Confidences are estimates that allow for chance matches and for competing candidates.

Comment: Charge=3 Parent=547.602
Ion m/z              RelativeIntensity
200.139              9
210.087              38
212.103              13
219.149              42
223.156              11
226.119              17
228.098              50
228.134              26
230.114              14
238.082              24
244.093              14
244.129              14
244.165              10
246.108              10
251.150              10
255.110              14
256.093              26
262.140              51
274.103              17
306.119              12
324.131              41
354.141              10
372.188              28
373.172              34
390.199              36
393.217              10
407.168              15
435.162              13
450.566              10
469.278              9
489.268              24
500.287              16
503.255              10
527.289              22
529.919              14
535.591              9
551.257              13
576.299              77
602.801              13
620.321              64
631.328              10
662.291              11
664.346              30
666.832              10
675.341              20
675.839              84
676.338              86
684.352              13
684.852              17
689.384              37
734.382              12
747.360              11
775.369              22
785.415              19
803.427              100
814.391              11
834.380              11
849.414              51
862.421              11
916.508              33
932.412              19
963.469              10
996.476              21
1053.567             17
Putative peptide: DGTQGEHINLSVQDK, probability 99%
Formula: C67H109N21O27
Intensity explained: 64%
Bond coverage: 10 of 14
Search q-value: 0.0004
Organism: Chlorobaculum tepidum
Residues whose order the peaks leave open: D1-T3, G5-E6, D14-K15
Matched peaks: 200.14 int(IN-CO), 212.10 int(TQ-H2O), 223.16 int(HI-CO), 228.13 int(IN), 230.11 int(TQ), 244.09 int(QD), 244.13 y2-H2O, 246.11 a3, 251.15 int(HI), 256.09 b3-H2O, 262.14 y2, 274.10 b3, 306.12 int(GEH-H2O), 324.13 int(GEH), 354.14 b7-H2O++, 372.19 y3-H2O, 373.17 y3-NH3, 390.20 y3, 489.27 y4, 527.29 y9++, 576.30 y5, 620.32 y11++, 675.34 y12-H2O++, 675.84 y12-NH3++, 676.34 y12-NH3++ isotope, 684.35 y12++, 684.85 y12++ isotope, 689.38 y6, 785.42 y7-H2O, 803.43 y7, 916.51 y8, 1053.57 y9

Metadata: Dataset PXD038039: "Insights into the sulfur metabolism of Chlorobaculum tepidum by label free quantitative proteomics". Organism: Chlorobaculum tepidum TLS. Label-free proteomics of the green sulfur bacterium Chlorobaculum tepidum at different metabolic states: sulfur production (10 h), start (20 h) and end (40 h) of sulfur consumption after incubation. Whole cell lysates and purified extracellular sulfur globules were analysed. Conditions of this sample: material: extracellular sulfur globules; time: 40 hours post incubation. Proteolysis: trypsin. These are HCD spectra.